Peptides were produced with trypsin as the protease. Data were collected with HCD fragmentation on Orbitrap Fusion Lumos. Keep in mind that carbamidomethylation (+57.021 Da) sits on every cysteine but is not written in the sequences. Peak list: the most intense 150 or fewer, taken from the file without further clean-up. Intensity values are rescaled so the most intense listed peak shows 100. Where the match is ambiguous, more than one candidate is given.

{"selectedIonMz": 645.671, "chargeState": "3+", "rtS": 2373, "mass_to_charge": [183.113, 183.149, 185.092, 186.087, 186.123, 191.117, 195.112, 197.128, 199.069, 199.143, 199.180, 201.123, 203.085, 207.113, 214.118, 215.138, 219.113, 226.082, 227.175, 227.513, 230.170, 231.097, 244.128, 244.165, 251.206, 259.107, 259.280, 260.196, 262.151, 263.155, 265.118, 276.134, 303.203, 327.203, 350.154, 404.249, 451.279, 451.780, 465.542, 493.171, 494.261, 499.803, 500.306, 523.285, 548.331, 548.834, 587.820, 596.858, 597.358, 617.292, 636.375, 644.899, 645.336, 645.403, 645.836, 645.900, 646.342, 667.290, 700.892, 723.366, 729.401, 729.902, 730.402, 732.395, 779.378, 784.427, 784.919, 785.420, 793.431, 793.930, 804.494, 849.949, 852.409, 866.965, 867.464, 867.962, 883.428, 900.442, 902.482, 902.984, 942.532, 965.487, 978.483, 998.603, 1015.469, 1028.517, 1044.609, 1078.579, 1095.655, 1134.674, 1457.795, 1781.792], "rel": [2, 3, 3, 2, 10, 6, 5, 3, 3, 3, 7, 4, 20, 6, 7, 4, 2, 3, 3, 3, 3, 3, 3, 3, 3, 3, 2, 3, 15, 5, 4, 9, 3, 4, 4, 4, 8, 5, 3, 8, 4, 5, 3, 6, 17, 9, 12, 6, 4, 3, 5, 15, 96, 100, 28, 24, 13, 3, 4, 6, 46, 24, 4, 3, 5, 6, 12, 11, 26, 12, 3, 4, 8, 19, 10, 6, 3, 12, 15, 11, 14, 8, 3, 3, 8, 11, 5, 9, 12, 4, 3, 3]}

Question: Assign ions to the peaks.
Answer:
mz,ion
303.203,y3 +GVK
404.249,y4 +T
1044.609,y9
636.375,y11++ +QV
700.892,y12++ +E
1457.795,y13 +G
729.401,y13++
793.431,y14++ +Q
866.965,y15++ +F
902.482,y16++ +A
203.085,b2 +MA
350.154,b3 +F
784.427,y14-H2O++
784.919,y14-NH3++
729.902,y13++ isotope
730.402,y13++ 2nd isotope
785.420,y14-NH3++ isotope
793.930,y14++ isotope
867.464,y15++ isotope
867.962,y15++ 2nd isotope
902.984,y16++ isotope

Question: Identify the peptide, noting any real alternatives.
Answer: MAFQGEQVELREITGVK
Match confidence: 0.99
Other candidates: none found